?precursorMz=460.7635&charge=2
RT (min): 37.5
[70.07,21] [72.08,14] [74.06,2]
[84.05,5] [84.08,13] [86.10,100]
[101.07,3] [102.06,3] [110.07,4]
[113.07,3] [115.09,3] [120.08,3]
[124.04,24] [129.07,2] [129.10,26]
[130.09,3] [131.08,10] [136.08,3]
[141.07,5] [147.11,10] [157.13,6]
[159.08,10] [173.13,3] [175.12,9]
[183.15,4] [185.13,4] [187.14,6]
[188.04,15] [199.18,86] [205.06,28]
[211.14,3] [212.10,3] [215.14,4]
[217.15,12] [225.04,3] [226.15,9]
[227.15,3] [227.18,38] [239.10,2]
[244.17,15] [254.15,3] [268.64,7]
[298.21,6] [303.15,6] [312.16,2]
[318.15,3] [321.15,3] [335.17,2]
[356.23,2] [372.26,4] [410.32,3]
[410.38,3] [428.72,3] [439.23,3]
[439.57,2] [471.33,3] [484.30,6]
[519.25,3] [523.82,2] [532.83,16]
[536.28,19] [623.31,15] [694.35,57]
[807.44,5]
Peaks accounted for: 70.07 [immonium P]; 74.06 [immonium T]; 86.10 [immonium L/I]; 131.08 [int. AS-CO]; 136.08 [immonium Y]; 141.07 [int. AS-H2O]; 157.13 [int. LA-CO]; 159.08 [int. AS]; 175.12 [y1]; 185.13 [int. LA]; 199.18 [a2]; 227.18 [b2]; 268.64 [y4++]; 298.21 [b3]; 303.15 [y5-H2O++]; 312.16 [y5++]; 321.15 [y2-NH3]; 439.23 [y3]; 519.25 [y4-NH3]; 536.28 [y4]; 623.31 [y5]; 694.35 [y6]; 807.44 [y7]
Proposed peptide: LLASPTYR (secure, 99%)
Modifications: none; Elemental formula: C42H69N11O12; Precursor error: -0.3 ppm; Share of listed intensity explained: 60%; Backbone bonds with an ion: 6 of 7; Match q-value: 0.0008; Species: Mus musculus; Residues the ladder does not order: T6-Y7

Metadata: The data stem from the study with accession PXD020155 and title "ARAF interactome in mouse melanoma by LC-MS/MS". Sample: Mus musculus. NP40 lysis; anti-ARAF immunoprecipitation with protein-A magnetic beads; on-bead trypsin/LysC digestion; C18 StageTip desalting; nanoLC on a 50 cm C18 column; Q Exactive HF-X, data-dependent top-20 HCD, label-free. The digesting enzyme was trypsin. Spectra were acquired by HCD fragmentation; the instrument was Q Exactive HF-X.